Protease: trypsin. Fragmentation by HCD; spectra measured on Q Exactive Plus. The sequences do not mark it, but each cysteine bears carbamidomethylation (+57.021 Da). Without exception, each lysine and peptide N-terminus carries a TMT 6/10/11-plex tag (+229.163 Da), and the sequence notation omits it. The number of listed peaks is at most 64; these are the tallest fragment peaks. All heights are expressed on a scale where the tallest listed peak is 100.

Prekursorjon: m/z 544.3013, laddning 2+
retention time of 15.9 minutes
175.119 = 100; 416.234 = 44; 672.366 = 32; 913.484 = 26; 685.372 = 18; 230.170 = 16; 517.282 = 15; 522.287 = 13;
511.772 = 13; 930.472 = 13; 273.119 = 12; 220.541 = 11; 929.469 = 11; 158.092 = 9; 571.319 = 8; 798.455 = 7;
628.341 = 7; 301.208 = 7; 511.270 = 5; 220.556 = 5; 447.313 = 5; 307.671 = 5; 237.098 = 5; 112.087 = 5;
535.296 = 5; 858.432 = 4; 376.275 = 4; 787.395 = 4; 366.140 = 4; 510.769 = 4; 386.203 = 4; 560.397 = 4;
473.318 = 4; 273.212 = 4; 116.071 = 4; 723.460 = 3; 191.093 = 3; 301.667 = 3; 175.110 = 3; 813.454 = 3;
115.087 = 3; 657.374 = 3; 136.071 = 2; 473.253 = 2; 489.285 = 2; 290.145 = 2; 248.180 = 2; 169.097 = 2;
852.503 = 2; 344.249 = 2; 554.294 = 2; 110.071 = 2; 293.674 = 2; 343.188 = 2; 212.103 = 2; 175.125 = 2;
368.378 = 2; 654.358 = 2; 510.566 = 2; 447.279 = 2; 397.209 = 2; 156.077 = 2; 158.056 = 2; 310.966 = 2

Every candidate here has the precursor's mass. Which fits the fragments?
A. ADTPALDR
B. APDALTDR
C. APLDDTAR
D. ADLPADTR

Choice A, ADTPALDR. Matches (b and y ions) = 11 for A, 6 for B, 4 for C and 6 for D.

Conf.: 99%
Ions assigned: 175.119 is y_1+, 290.145 is y_2+, 571.319 is y_5+, 672.366 is y_6+, 787.395 is y_7+, 301.208 is b_1+, 416.234 is b_2+, 517.282 is b_3+, 685.372 is b_5+, 798.455 is b_6+, 913.484 is b_7+, 158.092 is y_1-NH3+, 273.119 is y_2-NH3+, 386.203 is y_3-NH3+, 554.294 is y_5-NH3+, 654.358 is y_6-H2O+, 273.212 is a_1+, 489.285 is a_3+, 657.374 is a_5+, 535.296 is precursor-H2O++, 169.097 is int PA, 397.209 is int PALD, 112.087 is imm R-NH3, 230.170 is cleaved tag